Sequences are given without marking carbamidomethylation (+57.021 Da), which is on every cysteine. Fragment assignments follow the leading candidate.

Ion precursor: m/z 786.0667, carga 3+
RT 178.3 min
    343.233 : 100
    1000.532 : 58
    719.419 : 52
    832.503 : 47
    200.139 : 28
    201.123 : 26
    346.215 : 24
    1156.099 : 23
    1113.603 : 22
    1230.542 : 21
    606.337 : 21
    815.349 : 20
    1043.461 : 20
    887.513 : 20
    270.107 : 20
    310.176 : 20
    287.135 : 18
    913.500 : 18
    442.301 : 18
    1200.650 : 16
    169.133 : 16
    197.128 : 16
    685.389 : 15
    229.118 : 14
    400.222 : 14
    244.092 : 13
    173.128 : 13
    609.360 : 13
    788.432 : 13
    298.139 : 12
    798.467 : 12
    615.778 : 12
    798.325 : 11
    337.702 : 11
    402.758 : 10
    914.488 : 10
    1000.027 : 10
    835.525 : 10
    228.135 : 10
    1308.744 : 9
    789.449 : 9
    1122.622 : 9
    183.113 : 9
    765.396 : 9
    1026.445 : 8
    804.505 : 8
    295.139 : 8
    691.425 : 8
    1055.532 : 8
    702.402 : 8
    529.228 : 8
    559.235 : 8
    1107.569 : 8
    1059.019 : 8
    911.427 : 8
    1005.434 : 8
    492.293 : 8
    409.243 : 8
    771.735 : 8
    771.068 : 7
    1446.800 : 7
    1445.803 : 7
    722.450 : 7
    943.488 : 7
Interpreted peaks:
- y3, 343.233
- y4, 442.301
- y6, 685.389
- y7, 798.467
- y8, 913.500
- y9, 1000.532
- y10, 1113.603
- y11, 1200.650
- b2, 287.135
- b3, 400.222
- b7, 815.349
- b9, 1043.461
- b2-NH3, 270.107
- b7-NH3, 798.325
- b9-NH3, 1026.445
Proposed peptide: (+43.01)-DKLDGNELDLSLSDLNEVPVK
ID confidence: very high
Modified residues: carbamylation on the N-terminus | Calculated mass: 2355.1805 Da | Share of listed intensity explained: 36% | Protein match: Leucine-rich repeat-containing protein 59 (LRRC59, Q96AG4) | Residues: 13-33 | Residues whose order the peaks leave open: D1-K2, D4-E7, L8-D9, N16-E17, P19-K21
Probably co-isolated: AGLLHNILPSQSTDLHHSVGTELLSLVYK/4 at m/z 786.43, with y2 310.176, y3 409.243, b5 492.293, b6 606.337, y5 609.360, b7 719.419, b8 832.503, y7 835.525, y12 1308.744, y13 1445.803

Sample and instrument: Sampled organism(s): Homo sapiens. Conditions of this sample: strain: LoVo. Digestion of the proteins employed trypsin. Fragmentation mode: HCD.